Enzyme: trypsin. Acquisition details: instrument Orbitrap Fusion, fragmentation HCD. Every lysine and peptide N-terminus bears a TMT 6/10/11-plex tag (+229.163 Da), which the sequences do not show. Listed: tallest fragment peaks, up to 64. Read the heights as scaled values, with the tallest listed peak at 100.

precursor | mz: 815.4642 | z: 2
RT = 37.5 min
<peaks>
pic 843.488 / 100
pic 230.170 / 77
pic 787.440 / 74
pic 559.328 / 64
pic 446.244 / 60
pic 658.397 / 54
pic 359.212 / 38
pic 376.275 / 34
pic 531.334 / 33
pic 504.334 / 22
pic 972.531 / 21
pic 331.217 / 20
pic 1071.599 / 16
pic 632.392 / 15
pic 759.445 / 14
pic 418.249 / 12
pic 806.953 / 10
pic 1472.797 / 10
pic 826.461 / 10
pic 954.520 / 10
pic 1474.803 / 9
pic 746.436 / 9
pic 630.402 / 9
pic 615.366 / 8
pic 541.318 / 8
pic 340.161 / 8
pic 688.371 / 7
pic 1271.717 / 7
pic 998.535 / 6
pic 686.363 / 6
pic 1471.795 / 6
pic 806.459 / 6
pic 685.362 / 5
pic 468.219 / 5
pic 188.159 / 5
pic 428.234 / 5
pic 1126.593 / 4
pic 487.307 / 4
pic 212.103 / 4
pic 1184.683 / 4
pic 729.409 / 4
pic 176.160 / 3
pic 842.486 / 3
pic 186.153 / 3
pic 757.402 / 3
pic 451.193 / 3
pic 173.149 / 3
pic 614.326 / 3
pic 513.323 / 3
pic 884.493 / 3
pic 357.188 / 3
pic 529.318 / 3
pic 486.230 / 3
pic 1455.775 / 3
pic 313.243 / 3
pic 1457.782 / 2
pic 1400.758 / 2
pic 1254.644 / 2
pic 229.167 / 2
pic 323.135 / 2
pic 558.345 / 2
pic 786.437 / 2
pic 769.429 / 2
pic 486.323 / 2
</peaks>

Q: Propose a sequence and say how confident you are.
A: ESIVEPNQQK
P(correct): 99%

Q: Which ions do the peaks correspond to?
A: 843.49 (y5); 230.17 (whole tag); 787.44 (b5); 559.33 (b3); 446.24 (b2); 658.40 (b4); 359.21 (b1); 376.28 (y1); 531.33 (a3); 504.33 (y2); 972.53 (y6); 331.22 (a1); 1071.60 (y7); 632.39 (y3); 759.45 (a5); 418.25 (a2); 806.95 (p-NH3++); 826.46 (y5-NH3); 954.52 (y6-H2O); 746.44 (y4); 630.40 (a4); 615.37 (y3-NH3); 541.32 (b3-H2O); 340.16 (internal PNQ); 1271.72 (y9); 998.54 (b7); 806.46 (p-H2O++); 468.22 (internal PNQQ); 428.23 (b2-H2O); 1126.59 (b8); 487.31 (y2-NH3); 212.10 (internal PN); 1184.68 (y8); 729.41 (y4-NH3); 884.49 (b6); 1254.64 (b9); 769.43 (b5-H2O); 486.32 (y2-H2O)